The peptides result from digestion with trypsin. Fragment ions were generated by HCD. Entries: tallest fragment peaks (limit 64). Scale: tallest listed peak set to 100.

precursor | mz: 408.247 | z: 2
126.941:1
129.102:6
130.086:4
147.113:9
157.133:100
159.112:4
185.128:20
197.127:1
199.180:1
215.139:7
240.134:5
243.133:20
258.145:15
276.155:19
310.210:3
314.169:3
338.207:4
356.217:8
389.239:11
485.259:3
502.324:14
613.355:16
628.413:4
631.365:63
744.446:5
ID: AIELIEK
Assignment confidence: weak, 55%
Competing matches: ALEIIEK - very weak, 25%; ALELLEK - very weak, 10%; AIELLEK - very weak, 10%
Measured neutral mass: 814.479 Da
Peak identities (best match): 147.113 is y1 +K, 276.155 is y2 +E, 389.239 is y3 +I, 502.324 is y4 +L, 631.365 is y5 +E, 744.446 is y6 +I, 185.128 is b2 +AI, 314.169 is b3 +E, 129.102 is y1-H2O, 130.086 is y1-NH3, 258.145 is y2-H2O, 613.355 is y5-H2O, 157.133 is a2, 215.139 is internal IE-CO, 243.133 is internal IE, 338.207 is internal IEL-H2O, 356.217 is internal IEL, 485.259 is internal ELIE